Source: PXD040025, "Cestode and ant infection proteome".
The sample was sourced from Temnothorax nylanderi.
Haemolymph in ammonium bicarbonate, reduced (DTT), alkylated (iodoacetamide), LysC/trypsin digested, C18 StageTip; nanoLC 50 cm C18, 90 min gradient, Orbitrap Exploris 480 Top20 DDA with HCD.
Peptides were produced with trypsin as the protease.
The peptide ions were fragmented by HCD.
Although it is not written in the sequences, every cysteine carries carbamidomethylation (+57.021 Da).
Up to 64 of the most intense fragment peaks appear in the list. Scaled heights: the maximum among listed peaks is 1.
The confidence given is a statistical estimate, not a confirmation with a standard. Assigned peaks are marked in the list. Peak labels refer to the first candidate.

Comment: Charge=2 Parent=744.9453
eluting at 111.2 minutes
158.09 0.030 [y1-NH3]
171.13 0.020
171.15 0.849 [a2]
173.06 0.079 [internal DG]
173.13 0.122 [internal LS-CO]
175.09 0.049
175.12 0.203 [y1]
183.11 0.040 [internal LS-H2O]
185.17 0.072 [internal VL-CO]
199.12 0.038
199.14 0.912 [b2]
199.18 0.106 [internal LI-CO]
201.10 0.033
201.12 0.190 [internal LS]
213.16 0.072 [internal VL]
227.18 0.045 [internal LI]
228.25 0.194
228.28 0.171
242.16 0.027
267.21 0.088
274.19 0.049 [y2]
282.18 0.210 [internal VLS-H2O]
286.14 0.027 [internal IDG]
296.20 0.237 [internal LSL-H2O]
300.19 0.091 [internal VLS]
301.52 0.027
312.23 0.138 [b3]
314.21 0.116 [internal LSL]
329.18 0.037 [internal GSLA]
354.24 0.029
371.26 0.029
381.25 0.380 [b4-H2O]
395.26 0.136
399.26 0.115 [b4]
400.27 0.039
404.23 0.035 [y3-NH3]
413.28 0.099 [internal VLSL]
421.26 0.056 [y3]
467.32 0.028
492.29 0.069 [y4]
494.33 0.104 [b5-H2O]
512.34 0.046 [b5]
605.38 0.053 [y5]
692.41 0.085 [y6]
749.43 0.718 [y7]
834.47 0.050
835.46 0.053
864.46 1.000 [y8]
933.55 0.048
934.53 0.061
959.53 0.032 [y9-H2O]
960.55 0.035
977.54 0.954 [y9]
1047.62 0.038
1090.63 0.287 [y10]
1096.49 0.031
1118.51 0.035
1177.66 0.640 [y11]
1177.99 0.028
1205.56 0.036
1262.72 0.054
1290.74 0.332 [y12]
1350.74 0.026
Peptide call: VVLSLIDGSLAFVR, almost certain
PTMs: none | Formula: C69H117N17O19 | Precursor mass error: +3.3 ppm | Backbone bonds with an ion: 12 of 13 | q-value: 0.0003